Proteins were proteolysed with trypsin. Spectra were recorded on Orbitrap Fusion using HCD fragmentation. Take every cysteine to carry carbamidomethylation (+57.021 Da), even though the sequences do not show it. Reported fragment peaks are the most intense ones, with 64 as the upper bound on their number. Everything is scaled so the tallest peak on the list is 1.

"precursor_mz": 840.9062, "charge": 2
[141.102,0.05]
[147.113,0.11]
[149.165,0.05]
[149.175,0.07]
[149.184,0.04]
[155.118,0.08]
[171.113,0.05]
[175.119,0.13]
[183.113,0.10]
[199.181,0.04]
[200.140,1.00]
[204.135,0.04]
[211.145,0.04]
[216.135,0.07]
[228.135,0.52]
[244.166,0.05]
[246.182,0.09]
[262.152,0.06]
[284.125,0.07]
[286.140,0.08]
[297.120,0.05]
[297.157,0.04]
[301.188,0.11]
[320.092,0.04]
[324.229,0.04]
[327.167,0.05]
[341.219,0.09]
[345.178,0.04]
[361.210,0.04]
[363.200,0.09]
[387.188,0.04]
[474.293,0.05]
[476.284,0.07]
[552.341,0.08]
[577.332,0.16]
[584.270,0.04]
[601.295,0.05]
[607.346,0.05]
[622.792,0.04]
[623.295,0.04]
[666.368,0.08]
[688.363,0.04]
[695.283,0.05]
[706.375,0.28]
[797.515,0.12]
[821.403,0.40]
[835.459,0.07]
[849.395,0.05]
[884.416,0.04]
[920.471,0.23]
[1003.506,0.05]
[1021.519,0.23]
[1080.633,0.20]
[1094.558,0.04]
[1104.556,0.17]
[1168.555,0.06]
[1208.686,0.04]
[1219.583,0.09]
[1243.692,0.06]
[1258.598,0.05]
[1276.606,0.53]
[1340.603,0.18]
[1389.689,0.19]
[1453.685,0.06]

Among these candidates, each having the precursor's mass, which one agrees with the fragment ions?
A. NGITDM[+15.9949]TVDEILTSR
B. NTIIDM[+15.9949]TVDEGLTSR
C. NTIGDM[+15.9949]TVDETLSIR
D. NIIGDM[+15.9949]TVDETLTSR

Choose D, NIIGDM[+15.9949]TVDETLTSR. Matching b and y ions: 4 for A, 4 for B, 1 for C and 14 for D.

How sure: 99%
Labelled peaks: 200.140: a2, 1276.606: y12-CH4SO, 228.135: b2, 821.403: y7, 706.375: y6, 1021.519: y9, 920.471: y8, 1389.689: y13-CH4SO, 1340.603: y12, 1104.556: y10-CH4SO, 577.332: y5, 175.119: y1, 363.200: y3, 1219.583: y11-CH4SO, 341.219: b3, 286.140: int(IGD), 476.284: y4, 262.152: y2, 1453.685: y13, 1168.555: y10, 1003.506: y9-H2O, 171.113: int(IG), 320.092: int(GDM[+15.9949]), 688.363: y6-H2O